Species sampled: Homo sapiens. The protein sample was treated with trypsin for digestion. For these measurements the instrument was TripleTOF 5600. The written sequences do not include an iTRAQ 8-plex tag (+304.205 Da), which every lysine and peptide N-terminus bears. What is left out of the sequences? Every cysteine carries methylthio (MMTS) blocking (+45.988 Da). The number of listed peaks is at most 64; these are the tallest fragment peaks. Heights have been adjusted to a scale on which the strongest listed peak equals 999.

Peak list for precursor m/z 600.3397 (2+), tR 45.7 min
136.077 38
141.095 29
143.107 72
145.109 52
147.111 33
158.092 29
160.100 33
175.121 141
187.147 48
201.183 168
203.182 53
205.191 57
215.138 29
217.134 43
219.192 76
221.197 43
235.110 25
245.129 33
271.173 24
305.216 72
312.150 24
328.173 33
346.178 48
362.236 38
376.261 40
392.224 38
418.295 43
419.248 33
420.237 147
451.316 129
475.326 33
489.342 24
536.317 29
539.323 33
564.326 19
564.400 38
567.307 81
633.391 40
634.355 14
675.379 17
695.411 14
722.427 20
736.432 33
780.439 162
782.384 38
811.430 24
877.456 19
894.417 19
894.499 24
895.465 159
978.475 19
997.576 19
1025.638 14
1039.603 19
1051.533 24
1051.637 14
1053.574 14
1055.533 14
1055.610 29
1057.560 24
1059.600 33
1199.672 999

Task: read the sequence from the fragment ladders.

The precursor ion (m/z 600.3397, charge 2+) has a neutral mass of 1198.665 Da.

Starting from water plus a proton (19.018), the y series reads from the C-terminus:
y1 175.121: +156.103 = R
y ion 536.317: +361.196 = an open gap
y ion 780.439: +244.122 = a mass that would fit F + P, or L/I + M
Between the last y ion and the whole peptide (MH+): 419.23 = D with the terminal +304.21

Start at 1.007 (a proton) and follow the b series from the N-terminus:
b1 420.237: +419.230 = D with the terminal +304.21
b2 567.307: +147.070 = F
b4 811.430: +244.123 = a mass that would fit F + P, or L/I + M
Going from the last b ion to the whole peptide (MH+ minus water): 370.23 = an open gap

Given the precursor mass, the b ion at 567.307 and the y ion at 536.317 break bonds that are 97.06 apart: P
Given the precursor mass, the b ion at 811.430 and the y ion at 536.317 break bonds that are 147.07 apart: F
Given the precursor mass, the b ion at 811.430 and the y ion at 175.121 break bonds that are 214.13 apart: a mass that would fit L/I + T

Putting the steps together: DFPF{214.13}R. This is not a full sequence.

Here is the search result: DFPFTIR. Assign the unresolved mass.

214.13 = TI (calculated 214.132)
Peptide mass: 1198.665 Da (calculated).

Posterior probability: 0.95
Peak identities: 158.092 (y1-NH3), 175.121 (y1), 271.173 (y2-NH3), 420.237 (b1), 536.317 (y4), 567.307 (b2), 780.439 (y6), 811.430 (b4), 1199.672 (parent)